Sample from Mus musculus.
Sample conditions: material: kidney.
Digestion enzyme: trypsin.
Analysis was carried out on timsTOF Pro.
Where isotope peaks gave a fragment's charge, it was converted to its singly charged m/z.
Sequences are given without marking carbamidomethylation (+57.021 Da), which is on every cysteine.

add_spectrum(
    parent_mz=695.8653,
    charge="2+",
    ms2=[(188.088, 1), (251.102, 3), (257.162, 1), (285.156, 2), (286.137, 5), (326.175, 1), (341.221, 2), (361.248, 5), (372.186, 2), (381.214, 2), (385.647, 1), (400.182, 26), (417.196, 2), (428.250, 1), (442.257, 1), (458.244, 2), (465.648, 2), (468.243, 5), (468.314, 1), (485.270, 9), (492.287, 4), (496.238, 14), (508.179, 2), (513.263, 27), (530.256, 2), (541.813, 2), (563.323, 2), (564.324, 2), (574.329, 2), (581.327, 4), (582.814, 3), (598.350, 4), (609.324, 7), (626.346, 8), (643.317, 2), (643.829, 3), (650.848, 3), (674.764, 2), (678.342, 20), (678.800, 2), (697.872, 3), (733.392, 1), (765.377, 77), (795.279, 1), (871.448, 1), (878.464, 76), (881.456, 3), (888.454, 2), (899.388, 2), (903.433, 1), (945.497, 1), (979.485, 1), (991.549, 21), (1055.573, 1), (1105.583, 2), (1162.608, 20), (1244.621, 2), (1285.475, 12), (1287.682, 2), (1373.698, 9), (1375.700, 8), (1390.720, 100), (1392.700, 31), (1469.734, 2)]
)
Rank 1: DIGNIISDAMK(hib)K - 0.80 / DIGNIISDAMKK(hib) - 0.10
Localization is not certain.
Source protein: 60 kDa heat shock protein, mitochondrial (Hspd1, P63038); Taxon: Mus musculus; Neutral mass: 1389.716 Da
Peak annotations (top candidate): 1390.720 prec+ | 765.377 y6+ | 878.464 y7+ | 513.263 b5+ | 400.182 b4+ | 991.549 y8+ | 1162.608 y10+ | 678.342 y5+ | 496.238 b5-NH3+ | 485.270 a5+ | 626.346 b6+ | 609.324 b6-NH3+ | 361.248 y2+ | 286.137 b3+ | 492.287 y3+ | 598.350 a6+ | 285.156 int IGN | 563.323 y4+ | 1105.583 y9+ | 372.186 a4+ | 1244.621 b11+ | 428.250 int NIIS